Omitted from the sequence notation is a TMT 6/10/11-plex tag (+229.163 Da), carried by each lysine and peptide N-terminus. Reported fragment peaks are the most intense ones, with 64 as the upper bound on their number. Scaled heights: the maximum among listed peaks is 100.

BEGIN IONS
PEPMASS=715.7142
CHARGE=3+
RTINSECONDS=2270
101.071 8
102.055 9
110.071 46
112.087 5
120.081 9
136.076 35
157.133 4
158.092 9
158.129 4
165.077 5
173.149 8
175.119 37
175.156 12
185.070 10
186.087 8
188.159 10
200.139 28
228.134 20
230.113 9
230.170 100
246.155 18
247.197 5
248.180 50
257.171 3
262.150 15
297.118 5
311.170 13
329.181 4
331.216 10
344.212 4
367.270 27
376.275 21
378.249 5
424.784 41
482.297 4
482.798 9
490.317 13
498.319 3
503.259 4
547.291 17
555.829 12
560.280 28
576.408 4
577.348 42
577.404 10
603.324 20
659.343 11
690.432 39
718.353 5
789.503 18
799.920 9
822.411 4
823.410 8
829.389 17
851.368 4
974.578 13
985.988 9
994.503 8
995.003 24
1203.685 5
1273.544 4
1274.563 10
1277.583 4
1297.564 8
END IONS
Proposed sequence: TTDGNSTEFN[Deamidated]DKK
Posterior probability: 99%
Close rivals: none found
Modified residues: deamidation on N10
Elemental formula: C83[13C]12H152N19[15N]3O33
Calculated monoisotopic mass: 2144.1206 Da
Matched intensity: 28%
Backbone bonds with an ion: 8 of 12
Identified fragments:
mz,ion
102.055,imm E
120.081,imm F
230.170,tag ion
331.216,b1
367.270,y2 2+
376.275,y1
424.784,y3 2+
482.297,y4 2+
547.291,b3
555.829,y5 2+
718.353,b5
799.920,y10 2+
1297.564,b10

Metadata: Sampled organism(s): Plasmodium falciparum. Schizont-stage infected erythrocytes purified, lysed; streptavidin pull-down of biotinylated proteins, on-bead trypsin digestion, TMT6plex labelling and pooling; nanoLC C18 (HSS T3), Q Exactive Plus, positive DDA. Digestion protease: trypsin.